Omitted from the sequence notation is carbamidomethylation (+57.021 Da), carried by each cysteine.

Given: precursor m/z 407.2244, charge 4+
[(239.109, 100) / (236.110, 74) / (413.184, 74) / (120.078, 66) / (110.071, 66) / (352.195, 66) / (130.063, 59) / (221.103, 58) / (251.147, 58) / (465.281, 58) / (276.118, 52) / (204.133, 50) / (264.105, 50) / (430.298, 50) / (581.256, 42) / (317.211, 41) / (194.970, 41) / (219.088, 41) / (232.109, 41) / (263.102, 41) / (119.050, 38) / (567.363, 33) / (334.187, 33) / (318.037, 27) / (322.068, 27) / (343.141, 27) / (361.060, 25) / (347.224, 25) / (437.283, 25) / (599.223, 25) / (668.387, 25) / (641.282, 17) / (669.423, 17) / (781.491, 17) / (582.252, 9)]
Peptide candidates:
  SSHTWFVLTHLLGK: high, 90%
Mods: none; Theoretical neutral mass: 1624.8726 Da; Share of listed intensity explained: 37%; Backbone bonds with an ion: 5 of 13; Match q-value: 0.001; Measured neutral mass: 1624.868 Da
Marked peaks:
413.184 → b4
120.078 → Imm-F
110.071 → Imm-H
352.195 → internal LTH
465.281 → internal LTHL
204.133 → y2
430.298 → y4
581.256 → b5-H2O
567.363 → y5
334.187 → internal LTH-H2O
781.491 → y7

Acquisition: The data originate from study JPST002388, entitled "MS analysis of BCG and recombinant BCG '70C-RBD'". Conditions of this sample: organism: Mycobacterium bovis BCG; medium: Sauton medium; extract: SDS-PAGE gel band, in-gel trypsin digest. Digestion enzyme: trypsin. The mass spectrometer used for acquisition was TripleTOF 5600.